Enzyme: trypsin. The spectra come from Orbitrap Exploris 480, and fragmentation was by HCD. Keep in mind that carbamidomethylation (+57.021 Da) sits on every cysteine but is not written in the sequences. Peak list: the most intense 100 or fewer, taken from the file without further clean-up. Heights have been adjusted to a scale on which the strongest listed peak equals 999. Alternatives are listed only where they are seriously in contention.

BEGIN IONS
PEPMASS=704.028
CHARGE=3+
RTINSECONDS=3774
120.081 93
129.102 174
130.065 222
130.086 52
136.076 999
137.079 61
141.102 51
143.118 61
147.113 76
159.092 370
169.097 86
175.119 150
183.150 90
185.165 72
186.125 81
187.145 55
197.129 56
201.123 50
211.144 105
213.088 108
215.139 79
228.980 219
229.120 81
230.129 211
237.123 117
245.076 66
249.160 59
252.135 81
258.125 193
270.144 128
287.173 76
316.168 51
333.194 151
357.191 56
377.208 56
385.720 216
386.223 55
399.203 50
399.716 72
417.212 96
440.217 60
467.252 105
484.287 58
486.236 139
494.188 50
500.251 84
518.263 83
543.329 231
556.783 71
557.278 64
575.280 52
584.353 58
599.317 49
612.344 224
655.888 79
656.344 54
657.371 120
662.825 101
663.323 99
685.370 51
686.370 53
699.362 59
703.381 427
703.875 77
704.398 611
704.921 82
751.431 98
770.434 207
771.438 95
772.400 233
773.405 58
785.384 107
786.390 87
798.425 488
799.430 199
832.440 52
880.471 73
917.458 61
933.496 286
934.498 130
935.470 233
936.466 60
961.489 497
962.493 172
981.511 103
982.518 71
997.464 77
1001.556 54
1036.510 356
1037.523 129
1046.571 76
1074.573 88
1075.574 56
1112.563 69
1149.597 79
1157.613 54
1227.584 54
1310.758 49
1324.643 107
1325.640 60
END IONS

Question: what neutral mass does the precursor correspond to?
2109.062 Da [(m/z − 1.00728) × 3].

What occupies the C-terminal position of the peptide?
K (lysine).

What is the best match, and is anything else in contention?
1. VIRDQWYITYDNPLWK (confidence 0.99)

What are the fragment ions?
136.076 imm. Y, 961.489 b7, 798.425 b6, 159.092 imm. W, 1036.510 y8, 933.496 a7, 935.470 y7, 772.400 y6, 543.329 y4, 612.344 b5, 770.434 a6, 799.430 b6 13C, 129.102 y1-H2O, 962.493 b7 13C, 333.194 y2, 934.498 a7 13C, 657.371 y5, 211.144 int. PL, 771.438 a6 13C, 183.150 int. PL-CO, 1074.573 b8, 1149.597 y9, 215.139 int. IT, 1046.571 a8, 147.113 y1, 185.165 a2, 399.716 b6^2+, 917.458 y7-H2O, 137.079 imm. Y 13C, 440.217 int. DNPL, 936.466 y7 13C, 484.287 b4, 773.405 y6 13C, 584.353 a5, 1075.574 b8 13C, 197.129 int. IT-H2O, 187.145 int. IT-CO, 1157.613 b9-H2O, 130.086 y1-NH3, 316.168 y2-NH3, 494.188 int. TYDN

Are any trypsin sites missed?
1, after R3.

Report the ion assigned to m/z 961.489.
At m/z 961.489: b7, corresponding to the first 7 residues (VIRDQWY), charge 1+.

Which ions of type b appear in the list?
b4, b5, b6, b7 and b8.

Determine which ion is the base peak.
m/z 136.076 represents imm. Y, namely the immonium ion of tyrosine.